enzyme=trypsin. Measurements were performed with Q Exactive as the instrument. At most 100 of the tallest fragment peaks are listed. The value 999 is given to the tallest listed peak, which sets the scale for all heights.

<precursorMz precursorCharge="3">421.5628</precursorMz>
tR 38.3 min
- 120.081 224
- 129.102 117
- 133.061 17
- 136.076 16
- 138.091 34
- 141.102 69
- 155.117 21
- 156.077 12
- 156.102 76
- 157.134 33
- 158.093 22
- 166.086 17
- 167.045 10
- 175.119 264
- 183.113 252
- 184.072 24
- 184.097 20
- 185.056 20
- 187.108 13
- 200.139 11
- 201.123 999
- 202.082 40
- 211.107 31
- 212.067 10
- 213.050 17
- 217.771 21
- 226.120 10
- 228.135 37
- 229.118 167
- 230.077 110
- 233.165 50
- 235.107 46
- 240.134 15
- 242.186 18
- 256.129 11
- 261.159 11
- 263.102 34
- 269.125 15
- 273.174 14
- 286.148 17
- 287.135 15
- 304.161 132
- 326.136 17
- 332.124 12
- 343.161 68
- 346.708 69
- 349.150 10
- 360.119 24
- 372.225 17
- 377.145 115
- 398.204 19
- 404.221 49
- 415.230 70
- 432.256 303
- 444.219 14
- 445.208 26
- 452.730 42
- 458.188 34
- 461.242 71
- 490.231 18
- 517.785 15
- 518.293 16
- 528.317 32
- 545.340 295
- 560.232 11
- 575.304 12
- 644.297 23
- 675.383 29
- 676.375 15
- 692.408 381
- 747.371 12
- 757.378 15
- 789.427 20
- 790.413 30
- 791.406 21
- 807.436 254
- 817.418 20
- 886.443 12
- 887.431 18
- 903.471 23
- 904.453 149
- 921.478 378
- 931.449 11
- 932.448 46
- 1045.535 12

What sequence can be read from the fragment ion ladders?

With m/z 421.5628 and charge 3+, the precursor has a neutral mass of 1261.667 Da.

y series | from C-terminus | start H2O + H+ (19.018):
y1 175.119: +156.101 = R
y2 304.161: +129.042 = E
y3 432.256: +128.095 = K
y4 545.340: +113.084 = L/I
y5 692.408: +147.068 = F
y6 807.436: +115.028 = D
y7 921.478: +114.042 = N
From the last y ion to the whole peptide (MH+): 341.20 = an unresolved gap

Reading, N- to C-terminus: [gap 341.20]NDFLKER (unresolved stretches are given as masses). Read L as L or I.

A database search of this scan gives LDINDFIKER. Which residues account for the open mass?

The gap of 341.20 is LDI, calculated 341.195.
Whole peptide: calculated 1261.667 Da, measured 1261.667.

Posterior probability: 99%
Ion assignments: {"120.081": "immonium F", "158.093": "y(1)-NH3", "175.119": "y(1)", "200.139": "internal IN-CO", "201.123": "a(2)", "202.082": "internal ND-CO", "211.107": "b(2)-H2O", "228.135": "internal IN", "229.118": "b(2)", "230.077": "internal ND", "233.165": "internal FI-CO", "235.107": "internal DF-CO", "242.186": "internal IK", "261.159": "internal FI", "263.102": "internal DF", "273.174": "y(4)²⁺", "286.148": "y(2)-H2O", "287.135": "y(2)-NH3", "304.161": "y(2)", "343.161": "internal DIN", "346.708": "y(5)²⁺", "377.145": "internal NDF", "404.221": "y(6)²⁺", "415.230": "y(3)-NH3", "432.256": "y(3)", "452.730": "y(7)-NH3²⁺", "458.188": "internal DIND", "461.242": "y(7)²⁺", "490.231": "internal INDF", "517.785": "y(8)²⁺", "518.293": "internal FIKE", "528.317": "y(4)-NH3", "545.340": "y(4)", "675.383": "y(5)-NH3", "692.408": "y(5)", "789.427": "y(6)-H2O", "790.413": "y(6)-NH3", "807.436": "y(6)", "903.471": "y(7)-H2O", "904.453": "y(7)-NH3", "921.478": "y(7)"}